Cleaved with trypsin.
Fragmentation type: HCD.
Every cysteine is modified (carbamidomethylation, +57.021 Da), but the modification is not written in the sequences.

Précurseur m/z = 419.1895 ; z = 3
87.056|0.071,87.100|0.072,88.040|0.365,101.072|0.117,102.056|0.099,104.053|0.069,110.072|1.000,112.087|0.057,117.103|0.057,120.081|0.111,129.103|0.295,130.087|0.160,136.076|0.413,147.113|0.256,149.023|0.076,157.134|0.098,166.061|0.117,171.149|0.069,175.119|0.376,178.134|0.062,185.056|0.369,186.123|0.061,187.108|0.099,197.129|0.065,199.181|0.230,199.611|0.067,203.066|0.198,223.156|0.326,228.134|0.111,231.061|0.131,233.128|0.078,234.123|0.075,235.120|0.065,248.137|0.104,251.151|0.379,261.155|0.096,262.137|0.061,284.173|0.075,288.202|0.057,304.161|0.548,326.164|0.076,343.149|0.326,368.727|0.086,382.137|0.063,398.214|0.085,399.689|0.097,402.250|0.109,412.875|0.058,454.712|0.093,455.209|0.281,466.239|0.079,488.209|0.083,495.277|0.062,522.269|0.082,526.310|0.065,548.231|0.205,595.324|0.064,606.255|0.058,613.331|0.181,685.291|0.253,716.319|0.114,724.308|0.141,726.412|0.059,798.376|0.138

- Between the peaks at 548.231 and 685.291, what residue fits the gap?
  The step is 137.060; histidine (H) has residue mass 137.059 and matches it.

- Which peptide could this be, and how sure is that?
  DDVQLHEDER
Estimated confidence: 0.99
Runners-up: none found

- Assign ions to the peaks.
  a1: 88.040
imm Q: 101.072
imm E: 102.056
imm H: 110.072
imm R-NH3: 112.087
y1: 175.119
a2: 203.066
internal-LH-CO: 223.156
internal-VQ: 228.134
b2: 231.061
internal-LH: 251.151
y2: 304.161
y5++: 343.149
internal-HED: 382.137
y6++: 399.689
y7-H2O++: 454.712
y7-NH3++: 455.209
y4: 548.231
y5: 685.291
y6: 798.376

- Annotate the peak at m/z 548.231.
  The ion at m/z 548.231 is y4, corresponding to the last 4 residues (EDER), charge 1+.

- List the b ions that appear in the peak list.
  b2.